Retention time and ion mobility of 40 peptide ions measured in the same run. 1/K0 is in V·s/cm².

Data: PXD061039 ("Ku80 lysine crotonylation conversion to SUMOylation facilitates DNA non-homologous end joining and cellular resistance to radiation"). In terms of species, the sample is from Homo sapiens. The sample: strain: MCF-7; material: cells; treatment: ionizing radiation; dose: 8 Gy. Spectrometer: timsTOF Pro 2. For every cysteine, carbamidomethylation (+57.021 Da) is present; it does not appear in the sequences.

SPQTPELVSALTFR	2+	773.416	59.0	1.050
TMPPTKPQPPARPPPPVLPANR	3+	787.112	24.4	0.950
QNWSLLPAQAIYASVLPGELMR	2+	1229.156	85.8	1.322
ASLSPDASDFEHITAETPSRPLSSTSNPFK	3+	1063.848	52.5	1.154
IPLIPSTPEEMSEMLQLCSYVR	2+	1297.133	84.9	1.341
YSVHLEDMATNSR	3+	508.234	22.2	0.786
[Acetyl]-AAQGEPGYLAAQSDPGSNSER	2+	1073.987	31.5	1.214
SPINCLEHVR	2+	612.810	16.8	0.939
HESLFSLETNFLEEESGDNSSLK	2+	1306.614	71.1	1.329
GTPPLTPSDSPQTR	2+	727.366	13.9	1.016
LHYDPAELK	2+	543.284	14.6	0.915
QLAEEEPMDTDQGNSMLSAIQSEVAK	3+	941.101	66.6	1.010
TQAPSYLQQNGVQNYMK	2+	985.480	35.7	1.163
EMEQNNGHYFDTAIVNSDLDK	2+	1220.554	41.3	1.280
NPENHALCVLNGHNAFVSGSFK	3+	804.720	39.1	1.045
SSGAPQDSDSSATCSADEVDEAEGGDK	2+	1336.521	15.3	1.235
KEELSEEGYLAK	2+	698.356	13.5	0.976
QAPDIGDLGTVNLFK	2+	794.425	65.8	1.077
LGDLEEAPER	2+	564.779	15.1	0.880
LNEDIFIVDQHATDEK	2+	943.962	39.1	1.166
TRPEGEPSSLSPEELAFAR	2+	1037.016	40.1	1.176
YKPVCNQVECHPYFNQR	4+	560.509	14.7	0.840
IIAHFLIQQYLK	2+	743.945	54.3	1.058
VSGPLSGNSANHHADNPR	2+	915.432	5.4	1.133
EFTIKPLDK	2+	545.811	22.9	0.918
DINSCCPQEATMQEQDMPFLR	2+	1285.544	57.6	1.297
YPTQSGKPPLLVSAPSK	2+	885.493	25.0	1.121
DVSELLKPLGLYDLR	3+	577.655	78.7	0.846
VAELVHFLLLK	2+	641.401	64.3	0.993
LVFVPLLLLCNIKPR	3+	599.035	84.4	0.950
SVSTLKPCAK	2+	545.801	3.1	0.893
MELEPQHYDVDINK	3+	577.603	31.2	0.847
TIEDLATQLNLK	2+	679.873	53.6	0.995
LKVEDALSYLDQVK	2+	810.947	59.9	1.114
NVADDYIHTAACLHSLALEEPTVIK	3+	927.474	66.5	1.126
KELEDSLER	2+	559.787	6.2	0.899
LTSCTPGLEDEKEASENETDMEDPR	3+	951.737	26.3	1.009
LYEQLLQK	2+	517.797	27.0	0.893
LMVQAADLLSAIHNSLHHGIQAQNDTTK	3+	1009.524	64.4	1.183
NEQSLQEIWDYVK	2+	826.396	65.3	1.060